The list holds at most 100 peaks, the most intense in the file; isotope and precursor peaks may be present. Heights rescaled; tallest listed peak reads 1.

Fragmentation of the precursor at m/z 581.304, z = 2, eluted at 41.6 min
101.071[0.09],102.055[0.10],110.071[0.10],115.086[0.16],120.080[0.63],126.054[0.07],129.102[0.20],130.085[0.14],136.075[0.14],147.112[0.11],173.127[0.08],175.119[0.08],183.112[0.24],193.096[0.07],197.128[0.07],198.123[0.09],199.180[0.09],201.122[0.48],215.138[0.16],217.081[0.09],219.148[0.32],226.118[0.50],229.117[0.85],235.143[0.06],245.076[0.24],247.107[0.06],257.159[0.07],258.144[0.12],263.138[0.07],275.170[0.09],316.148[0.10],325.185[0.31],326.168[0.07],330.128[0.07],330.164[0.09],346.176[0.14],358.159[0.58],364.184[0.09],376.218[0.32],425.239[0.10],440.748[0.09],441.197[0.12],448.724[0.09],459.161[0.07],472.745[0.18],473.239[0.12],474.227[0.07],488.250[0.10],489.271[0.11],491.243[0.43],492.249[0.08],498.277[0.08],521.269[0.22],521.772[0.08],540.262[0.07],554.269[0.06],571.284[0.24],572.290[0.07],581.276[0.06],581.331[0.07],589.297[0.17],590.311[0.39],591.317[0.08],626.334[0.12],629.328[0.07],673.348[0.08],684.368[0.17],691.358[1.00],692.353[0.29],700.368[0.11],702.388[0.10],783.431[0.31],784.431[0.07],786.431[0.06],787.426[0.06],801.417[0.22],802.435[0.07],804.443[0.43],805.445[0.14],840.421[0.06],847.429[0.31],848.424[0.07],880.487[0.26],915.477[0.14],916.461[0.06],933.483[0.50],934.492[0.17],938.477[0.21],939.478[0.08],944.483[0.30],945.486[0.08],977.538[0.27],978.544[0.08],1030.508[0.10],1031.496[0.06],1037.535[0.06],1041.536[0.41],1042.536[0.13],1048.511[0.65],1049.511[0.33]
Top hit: IDELTVDTQK
Conf.: high, 99%
Next best: none
Modifications: none | Theoretical neutral mass: 1160.5925 Da | Cleavages seen: 9 of 9 | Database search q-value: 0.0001 | From protein: Amino acid ABC transporter, ATP-binding protein (VC_0008, Q9KVY0) | Location: 60-69 | Neutral mass: 1160.593 Da | Residues the ladder does not order: none
Ions assigned:
- y1 +K, 147.112
- y2 +Q, 275.170
- y3 +T, 376.218
- y4 +D, 491.243
- y5 +V, 590.311
- y6 +T, 691.358
- y7 +L, 804.443
- y8 +E, 933.483
- y9 +D, 1048.511
- b2 +ID, 229.117
- b3 +E, 358.159
- y1-H2O, 129.102
- y1-NH3, 130.085
- y2-H2O, 257.159
- y2-NH3, 258.144
- y6-H2O, 673.348
- y7-H2O, 786.431
- y8-H2O, 915.477
- y8-NH3, 916.461
- y9-H2O, 1030.508
- a2, 201.122
- a3, 330.164
- internal LT-H2O, 197.128
- internal LT, 215.138
- internal DT, 217.081
- internal DE, 245.076
- internal TVD, 316.148
- immonium Q, 101.071
- immonium E, 102.055
- y4 13C, 492.249
- y5 13C, 591.317
- y7 13C, 805.445
- y8 13C, 934.492
- y9 13C, 1049.511

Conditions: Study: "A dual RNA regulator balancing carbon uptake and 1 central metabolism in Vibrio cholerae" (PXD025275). Sample organism: Vibrio cholerae O1 biovar El Tor str. N16961. Recorded for this sample: material: cell lysate immunoprecipitate; genotype: wild type with SPA-tagged vcdP over-expression plasmid; treatment: anti-FLAG pull-down; medium: LB; time: mid-log phase. Protease for the digest: trypsin. Acquired on Q Exactive Plus with HCD.